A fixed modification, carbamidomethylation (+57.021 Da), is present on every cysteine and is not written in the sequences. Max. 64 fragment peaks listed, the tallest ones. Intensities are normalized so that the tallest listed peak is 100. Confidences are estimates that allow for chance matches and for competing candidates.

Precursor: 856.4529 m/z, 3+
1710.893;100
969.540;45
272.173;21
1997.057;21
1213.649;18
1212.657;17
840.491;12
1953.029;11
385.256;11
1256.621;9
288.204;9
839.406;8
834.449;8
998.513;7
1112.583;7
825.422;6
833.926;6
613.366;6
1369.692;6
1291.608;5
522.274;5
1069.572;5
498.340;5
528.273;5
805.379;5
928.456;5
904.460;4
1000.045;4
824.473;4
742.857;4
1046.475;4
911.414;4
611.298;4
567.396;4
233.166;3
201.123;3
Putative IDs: {"ERIEK(+43.01)NDLASGVGSVEQVDILPR": "90%"}
Modifications: carbamylation on K5
Calculated mass: 2566.3351 Da
Precursor error: +0.7 ppm
Precursor neutral mass: 2566.337 Da
Residues the ladder does not order: E1-E4, K5-D7, L8-A9, S10-G11, G13-V15, Q17-V18, P22-R23
Interpreted peaks:
1710.893;100 ?
969.540;45 y8
272.173;21 y2
1997.057;21 ?
1213.649;18 ?
1212.657;17 y11
840.491;12 y7
1953.029;11 ?
385.256;11 y3
1256.621;9 b11
288.204;9 ?
839.406;8 ?
834.449;8 ?
998.513;7 ?
1112.583;7 b9
825.422;6 ?
833.926;6 ?
613.366;6 y5
1369.692;6 ?
1291.608;5 ?
522.274;5 ?
1069.572;5 ?
498.340;5 y4
528.273;5 b4
805.379;5 ?
928.456;5 b7
904.460;4 ?
1000.045;4 ?
824.473;4 ?
742.857;4 ?
1046.475;4 ?
911.414;4 b7-NH3
611.298;4 ?
567.396;4 ?
233.166;3 ?
201.123;3 ?

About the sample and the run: Species sampled: Pseudomonas aeruginosa BWHPSA046. Experimental condition: strain: PAO1; material: total cell lysate; extract: streptavidin enrichment of desthiobiotin-clicked proteins. Proteolysis: trypsin. Acquisition instrument: Q Exactive Plus. Fragment peaks have been charge-reduced to 1+ wherever their charge could be determined.